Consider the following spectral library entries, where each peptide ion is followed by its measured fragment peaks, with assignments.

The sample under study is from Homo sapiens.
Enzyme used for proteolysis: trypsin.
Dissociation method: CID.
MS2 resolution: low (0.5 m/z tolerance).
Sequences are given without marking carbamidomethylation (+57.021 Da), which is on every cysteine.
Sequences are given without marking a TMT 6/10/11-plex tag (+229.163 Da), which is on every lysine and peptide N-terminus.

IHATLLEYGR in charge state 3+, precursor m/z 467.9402
240.84 11 b2++
276.40 9 b3++
303.89 7
304.89 5
317.97 41
326.87 42 b4++
347.34 6
360.45 12
361.32 6
369.44 6
374.43 47 b5-H2O++
375.40 7
383.43 34 b5++
395.26 20 y3
396.29 5 y3 M+1
426.07 10 y7++
431.05 5
439.92 27 b6++
452.43 5 a2
453.29 7
456.00 5
459.06 5
461.96 73
462.57 100
480.35 15 b2
481.34 6 b2 M+1
504.27 16 b7++
504.92 9
524.27 42 y4
525.24 14 y4 M+1
551.35 8 b3
586.05 5 b8++
637.35 50 y5
638.35 19 y5 M+1
639.33 4
652.38 6 b4
750.42 23 y6
751.43 8 y6 M+1
765.43 6 b5
851.48 9 y7
Chance of being right: 99%

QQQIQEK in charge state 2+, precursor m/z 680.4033
230.26 30
358.24 26 b1
376.42 42 y1
431.36 23
486.32 24 b2
505.42 21 y2
543.46 26
561.42 68
578.35 19
614.38 56 b3
616.41 23 y3-NH3
627.99 19
633.37 45 y3
647.43 17
655.02 17
657.66 20
662.54 41
663.50 23
665.67 28
671.66 100 p-H2O++
672.37 29 p-NH3++
727.43 45 b4
746.46 36 y4
804.67 34
805.54 35
855.53 22 b5
856.48 16
874.58 22 y5
930.53 27
984.50 69 b6
985.56 54 b6 M+1
1002.59 76 y6
1003.61 23 y6 M+1
1130.73 20
1201.69 25
1202.70 98
1203.73 61
1204.72 45
1205.71 81
1206.66 38
Chance of being right: 98%

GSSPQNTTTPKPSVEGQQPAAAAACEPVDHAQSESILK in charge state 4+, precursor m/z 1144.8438
689.54 29 y4
777.13 58 y12++
779.55 100 b11++
905.59 49 y6
921.16 37 b14++
985.43 50
1002.47 35 b8
1014.32 28 b16++
1033.63 43 y7
1078.24 29 b17++
1086.68 30 y8-H2O
1103.65 63 b9
1104.69 66 y8
1105.66 41 y8 M+1
1129.34 74
1134.20 32
1136.38 36
1158.38 42
1182.07 63
1224.83 72
1226.29 60 b20++ or y31+++
1241.83 40 y9
1261.91 31 b21++
1297.16 60 b22++
1333.41 36
1356.71 34 y10
1357.77 27 y10 M+1
1368.87 41 y24++
1373.02 27 y35+++
1401.17 35
1402.01 32
1418.82 50
1419.93 43
1467.30 30
1474.13 27
1510.39 32 y27++
1513.06 42 b26++
1513.87 31
1552.84 43 y12
1668.72 46 b29++
Chance of being right: 99%

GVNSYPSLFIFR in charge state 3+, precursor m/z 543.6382
322.32 7 y2
352.97 12
361.82 28
366.84 27
375.85 35 b5++
431.37 13 y7-H2O++
435.30 6 y3
440.51 100 y7++
444.41 5
509.27 5
515.41 29 b8-H2O++
524.43 5 b8++
525.23 4
526.18 5
532.14 31
534.49 5
537.70 24 p-H2O+++
538.40 6
569.37 21 b4-H2O
570.37 4
582.35 17 y4
583.29 6 y4 M+1
587.30 34 b4
588.32 9 b4 M+1
597.94 14 b9++
598.84 3
654.55 12 b10++
721.60 5
728.26 6
730.20 4
750.39 49 b5
751.35 18 b5 M+1
763.85 4
773.17 6
782.47 6 y6
861.53 13 y7-H2O
862.61 7 y7-H2O M+1
879.53 81 y7
880.50 42 y7 M+1
881.52 7
Chance of being right: 99%